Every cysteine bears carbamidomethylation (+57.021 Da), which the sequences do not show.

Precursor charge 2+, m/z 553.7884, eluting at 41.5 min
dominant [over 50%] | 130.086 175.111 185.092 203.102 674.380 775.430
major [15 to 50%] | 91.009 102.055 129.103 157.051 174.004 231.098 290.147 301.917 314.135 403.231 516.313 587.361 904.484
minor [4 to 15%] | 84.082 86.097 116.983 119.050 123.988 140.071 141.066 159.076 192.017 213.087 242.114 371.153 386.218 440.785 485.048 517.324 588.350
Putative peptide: TTETSALLDR (prob. 0.99)
Mods: none | Elemental formula: C45H79N13O19 | Precursor mass error: +0.7 ppm | Matched intensity: 64% | Cleavages seen: 7 of 9 | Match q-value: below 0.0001 | From protein: DNA-directed RNA polymerase subunit beta' (rpoC, Q97NQ8) | Species: Streptococcus pneumoniae | Residues the ladder does not order: D9-R10
Peaks accounted for:
290.15,y2
403.23,y3
516.31,y4
587.36,y5
674.38,y6
775.43,y7
904.48,y8
203.10,b2
185.09,b2-H2O
314.14,b3-H2O
175.11,a2
141.07,internal SA-H2O
159.08,internal SA
213.09,internal TE-H2O
231.10,internal TE
86.10,imm(L/I)
102.06,imm(E)

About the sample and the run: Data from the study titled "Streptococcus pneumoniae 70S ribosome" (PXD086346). Material from Streptococcus pneumoniae TIGR4 was analysed. The study checks for ribosomal protein bL27 and its N-terminal processing in purified 70S ribosomes of Streptococcus pneumoniae. Ribosomes from wild-type TIGR4 are compared with those from a TIGR4 mutant lacking the Prp protease, one run each. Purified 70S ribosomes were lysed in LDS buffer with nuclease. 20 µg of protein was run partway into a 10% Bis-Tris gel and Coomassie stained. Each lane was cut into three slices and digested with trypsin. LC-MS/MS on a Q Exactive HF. Sample details: strain: TIGR4; material: purified 70S ribosome; genotype: wild type; extract: in-gel trypsin digest, three gel slices. Digestion of the proteins employed trypsin. MS used: Q Exactive HF.